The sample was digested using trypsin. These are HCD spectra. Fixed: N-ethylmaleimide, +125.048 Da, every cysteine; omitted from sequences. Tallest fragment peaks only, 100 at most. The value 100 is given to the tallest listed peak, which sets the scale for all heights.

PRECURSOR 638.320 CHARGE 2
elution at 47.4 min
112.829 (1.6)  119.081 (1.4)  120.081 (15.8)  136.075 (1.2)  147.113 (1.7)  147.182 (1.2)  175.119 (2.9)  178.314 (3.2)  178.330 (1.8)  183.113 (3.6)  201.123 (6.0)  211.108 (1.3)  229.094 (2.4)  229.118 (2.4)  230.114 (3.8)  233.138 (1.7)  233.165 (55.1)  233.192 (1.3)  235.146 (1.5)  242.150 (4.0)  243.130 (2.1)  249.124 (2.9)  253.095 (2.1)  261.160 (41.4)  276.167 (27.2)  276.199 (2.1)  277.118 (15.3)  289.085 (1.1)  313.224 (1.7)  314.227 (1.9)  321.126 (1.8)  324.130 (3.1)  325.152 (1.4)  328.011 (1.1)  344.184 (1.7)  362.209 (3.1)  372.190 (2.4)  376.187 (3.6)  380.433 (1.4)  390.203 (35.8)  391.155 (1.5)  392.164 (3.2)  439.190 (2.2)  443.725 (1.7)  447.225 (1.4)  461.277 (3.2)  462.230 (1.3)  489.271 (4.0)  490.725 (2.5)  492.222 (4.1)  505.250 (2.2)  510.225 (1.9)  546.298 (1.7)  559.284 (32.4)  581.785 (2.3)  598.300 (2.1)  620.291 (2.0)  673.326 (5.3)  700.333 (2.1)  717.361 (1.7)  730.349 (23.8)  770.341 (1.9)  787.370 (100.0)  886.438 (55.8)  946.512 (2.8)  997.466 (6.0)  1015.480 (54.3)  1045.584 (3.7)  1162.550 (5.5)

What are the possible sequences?
1. LFEVGGNPADTR	0.99

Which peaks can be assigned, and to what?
{"immonium F": 120.08, "y_1": 175.12, "internal EV-CO": 201.12, "internal EV-H2O": 211.11, "internal GGN": 229.09, "internal EV": 229.12, "a_2": 233.17, "internal FE-CO": 249.12, "b_2": 261.16, "y_2": 276.17, "internal FE": 277.12, "a_3": 362.21, "b_3-H2O": 372.19, "internal FEV": 376.19, "b_3": 390.20, "y_9++": 443.73, "a_4": 461.28, "y_4": 462.23, "b_4": 489.27, "b_5": 546.30, "y_5": 559.28, "y_6": 673.33, "b_7-NH3": 700.33, "b_7": 717.36, "y_7": 730.35, "y_8-NH3": 770.34, "y_8": 787.37, "y_9": 886.44, "y_10-H2O": 997.47, "y_10": 1015.48, "y_11": 1162.55}

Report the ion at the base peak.
Ion: y_8. m/z: 787.370. Corresponds to the last 8 residues (GGNPADTR), charge 1+.

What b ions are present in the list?
b2, b3, b4, b5 and b7.

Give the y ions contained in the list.
y1, y2, y4, y5, y6, y7, y8, y9, y10 and y11.